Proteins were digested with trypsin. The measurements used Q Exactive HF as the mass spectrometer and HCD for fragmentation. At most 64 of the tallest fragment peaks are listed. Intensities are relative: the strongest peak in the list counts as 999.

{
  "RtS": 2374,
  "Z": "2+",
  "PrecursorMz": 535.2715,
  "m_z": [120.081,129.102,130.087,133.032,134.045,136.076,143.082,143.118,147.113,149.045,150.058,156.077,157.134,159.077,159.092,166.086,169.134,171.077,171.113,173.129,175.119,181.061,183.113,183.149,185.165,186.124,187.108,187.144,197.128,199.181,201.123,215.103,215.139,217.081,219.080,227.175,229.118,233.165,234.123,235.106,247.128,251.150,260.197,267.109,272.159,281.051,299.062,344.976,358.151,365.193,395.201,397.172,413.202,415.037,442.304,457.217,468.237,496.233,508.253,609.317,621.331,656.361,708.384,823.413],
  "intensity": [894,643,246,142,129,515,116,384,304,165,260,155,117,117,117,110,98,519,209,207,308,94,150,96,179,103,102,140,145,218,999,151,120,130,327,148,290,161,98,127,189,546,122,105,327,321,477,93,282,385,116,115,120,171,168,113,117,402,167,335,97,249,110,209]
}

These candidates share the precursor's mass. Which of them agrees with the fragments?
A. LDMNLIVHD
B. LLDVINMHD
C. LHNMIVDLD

C, sequence LHNMIVDLD.

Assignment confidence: 0.99
Marked peaks: 251.150 b2, 496.233 b4, 365.193 b3, 609.317 b5, 229.118 y2-H2O, 823.413 b7, 247.128 y2, 134.045 y1, 468.237 a4, 708.384 b6